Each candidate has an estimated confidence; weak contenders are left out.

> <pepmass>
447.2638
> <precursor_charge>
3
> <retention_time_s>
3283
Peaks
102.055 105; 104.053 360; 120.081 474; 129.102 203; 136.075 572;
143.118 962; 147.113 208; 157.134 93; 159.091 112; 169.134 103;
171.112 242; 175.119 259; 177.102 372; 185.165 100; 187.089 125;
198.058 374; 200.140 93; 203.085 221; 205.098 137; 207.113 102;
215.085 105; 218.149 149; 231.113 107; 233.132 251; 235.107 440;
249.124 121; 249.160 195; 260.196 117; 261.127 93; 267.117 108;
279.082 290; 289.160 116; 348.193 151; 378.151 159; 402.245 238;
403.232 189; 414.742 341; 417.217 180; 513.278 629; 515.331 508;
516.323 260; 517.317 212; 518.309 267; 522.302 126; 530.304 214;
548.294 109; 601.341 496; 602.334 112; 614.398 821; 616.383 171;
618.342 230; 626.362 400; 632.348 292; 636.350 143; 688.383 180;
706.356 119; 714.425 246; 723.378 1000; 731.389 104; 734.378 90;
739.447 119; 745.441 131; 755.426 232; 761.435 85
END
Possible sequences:
* RLNEIIALQNR 0.99
Explained intensity: 17% | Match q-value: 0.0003 | Precursor neutral mass: 1338.770 Da | Stretches of unproven order: R1-E4
Interpreted peaks:
y1: 175.119
y2: 289.160
y3: 417.217
y4: 530.304
y5: 601.341
y6: 714.425
b4: 513.278
b5: 626.362
b6: 739.447
imm E: 102.055
Likely interfering peptide: M[Oxidation]MVILNR, 2+, precursor 446.74. Ions: b2 279.082, b3 378.151, y3 402.245, y4 515.331, y5 614.398, y6 745.441

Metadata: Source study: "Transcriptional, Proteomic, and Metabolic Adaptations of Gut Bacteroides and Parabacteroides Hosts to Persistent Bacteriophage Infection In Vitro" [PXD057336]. Pellets and lyophilized supernatants were lysed in SDS/TEAB, reduced with DTT, alkylated with IAA and trypsin-digested on S-Trap columns. 1D nanoLC-MS/MS ran on a 75 cm C18 column with a 140 min gradient on an Orbitrap Exploris 480, top-15 DDA. Cleaved with trypsin. Instrument and fragmentation method: Orbitrap Exploris 480, HCD.